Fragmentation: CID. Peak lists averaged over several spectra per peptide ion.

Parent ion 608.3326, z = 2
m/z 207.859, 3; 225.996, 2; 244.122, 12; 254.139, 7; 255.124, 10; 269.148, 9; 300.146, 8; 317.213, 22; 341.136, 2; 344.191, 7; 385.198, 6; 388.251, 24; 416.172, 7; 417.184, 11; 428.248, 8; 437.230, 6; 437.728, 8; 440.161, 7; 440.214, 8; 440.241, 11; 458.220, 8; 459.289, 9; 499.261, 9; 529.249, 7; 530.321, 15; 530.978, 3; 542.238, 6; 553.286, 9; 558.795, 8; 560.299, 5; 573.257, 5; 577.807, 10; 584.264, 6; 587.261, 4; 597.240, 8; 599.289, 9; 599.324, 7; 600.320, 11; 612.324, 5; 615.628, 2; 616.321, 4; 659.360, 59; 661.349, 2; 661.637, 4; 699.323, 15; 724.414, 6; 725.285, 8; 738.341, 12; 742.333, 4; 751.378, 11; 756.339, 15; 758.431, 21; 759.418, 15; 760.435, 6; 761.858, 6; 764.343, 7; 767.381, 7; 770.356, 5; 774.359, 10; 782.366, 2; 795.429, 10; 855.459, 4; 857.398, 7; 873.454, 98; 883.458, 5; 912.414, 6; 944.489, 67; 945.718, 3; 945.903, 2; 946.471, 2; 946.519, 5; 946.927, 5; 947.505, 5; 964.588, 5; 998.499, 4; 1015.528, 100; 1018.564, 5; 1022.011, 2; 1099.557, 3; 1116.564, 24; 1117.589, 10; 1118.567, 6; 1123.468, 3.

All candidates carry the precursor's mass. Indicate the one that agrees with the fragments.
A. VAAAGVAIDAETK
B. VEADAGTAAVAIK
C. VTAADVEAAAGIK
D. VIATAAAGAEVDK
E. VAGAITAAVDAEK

Option C: VTAADVEAAAGIK. How many b and y ions match? 2 for A, 3 for B, 13 for C, 3 for D and 2 for E.

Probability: 99%
Peak labels:
- 1015.528: y11
- 873.454: y9
- 944.489: y10
- 659.360: y7
- 388.251: y4
- 1116.564: y12
- 317.213: y3
- 758.431: y8
- 530.321: y6
- 244.122: int. TAA
- 459.289: y5
- 499.261: y11-H2O++
- 458.220: b5
- 558.795: y12++
- 300.146: int. VEA
- 440.214: b5-H2O
- 599.324: p-H2O++
- 437.230: y9++
- 855.459: y9-H2O
- 998.499: y11-NH3
- 1099.557: y12-NH3